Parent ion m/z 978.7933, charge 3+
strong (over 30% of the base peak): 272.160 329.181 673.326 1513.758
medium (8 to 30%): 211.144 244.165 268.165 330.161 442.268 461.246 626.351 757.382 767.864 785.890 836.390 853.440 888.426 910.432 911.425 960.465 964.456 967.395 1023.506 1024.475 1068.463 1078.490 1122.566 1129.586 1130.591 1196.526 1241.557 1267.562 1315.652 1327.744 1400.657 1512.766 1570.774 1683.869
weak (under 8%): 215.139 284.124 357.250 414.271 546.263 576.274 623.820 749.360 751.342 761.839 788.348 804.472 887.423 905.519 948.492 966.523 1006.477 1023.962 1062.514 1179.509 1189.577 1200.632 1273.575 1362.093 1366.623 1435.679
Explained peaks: 804.472 y8, 905.519 y9, 1435.679 y15, 1273.575 b12, 1130.591 y12-18
Assignment: ILEWGDGGSPNM(ox)ILDDGGDATGLVMLGSK (confidence 60%) / anything else (confidence 40%)

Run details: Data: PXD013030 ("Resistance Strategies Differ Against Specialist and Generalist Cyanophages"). Conditions of this sample: organism: Synechococcus; treatment: uninfected. Cleaved with trypsin. Peptides were fragmented with HCD and the spectra were recorded on Q Exactive.